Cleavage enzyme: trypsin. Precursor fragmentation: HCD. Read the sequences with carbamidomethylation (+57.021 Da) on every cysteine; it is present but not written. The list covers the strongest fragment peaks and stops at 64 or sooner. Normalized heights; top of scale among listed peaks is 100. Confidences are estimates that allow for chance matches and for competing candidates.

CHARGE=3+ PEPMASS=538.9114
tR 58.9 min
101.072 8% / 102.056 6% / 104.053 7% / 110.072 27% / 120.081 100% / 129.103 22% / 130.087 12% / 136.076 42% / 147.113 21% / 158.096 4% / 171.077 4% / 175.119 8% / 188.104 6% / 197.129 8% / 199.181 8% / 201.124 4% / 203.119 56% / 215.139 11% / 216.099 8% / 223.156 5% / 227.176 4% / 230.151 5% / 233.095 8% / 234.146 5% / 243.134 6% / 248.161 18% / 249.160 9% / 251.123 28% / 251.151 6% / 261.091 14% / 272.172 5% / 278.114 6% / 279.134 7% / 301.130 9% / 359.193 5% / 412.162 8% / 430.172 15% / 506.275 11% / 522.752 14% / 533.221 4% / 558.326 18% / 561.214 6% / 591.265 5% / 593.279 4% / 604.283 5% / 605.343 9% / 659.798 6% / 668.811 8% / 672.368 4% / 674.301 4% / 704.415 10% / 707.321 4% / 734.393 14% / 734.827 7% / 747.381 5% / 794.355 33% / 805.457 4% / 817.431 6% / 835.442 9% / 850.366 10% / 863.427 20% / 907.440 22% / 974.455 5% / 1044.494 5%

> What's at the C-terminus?
That is lysine (K).

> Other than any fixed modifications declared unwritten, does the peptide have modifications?
No modifications to list.

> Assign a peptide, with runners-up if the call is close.
  FMEYHISNTDETK, probability 99%

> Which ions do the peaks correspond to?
{"102.056": "Imm-E", "104.053": "Imm-M", "110.072": "Imm-H", "120.081": "Imm-F", "129.103": "y1-18", "130.087": "y1-17", "136.076": "Imm-Y", "147.113": "y1", "188.104": "int(NT-28)", "201.124": "int(IS)", "216.099": "int(NT)", "223.156": "int(HI-28)", "230.151": "y2-18", "233.095": "int(ME-28)", "248.161": "y2", "251.123": "a2", "251.151": "int(HI)", "261.091": "int(ME)", "301.130": "int(YH)", "359.193": "y3-18", "412.162": "int(EYH-18)", "430.172": "int(EYH)", "522.752": "y9^2", "561.214": "int(MEYH)", "593.279": "y5", "604.283": "y10^2", "659.798": "y11-18^2", "668.811": "y11^2", "707.321": "y6", "794.355": "y7", "907.440": "y8", "1044.494": "y9"}

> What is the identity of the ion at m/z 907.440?
The signal at m/z 907.440 is annotated y8: the last 8 residues (ISNTDETK), charge 1+.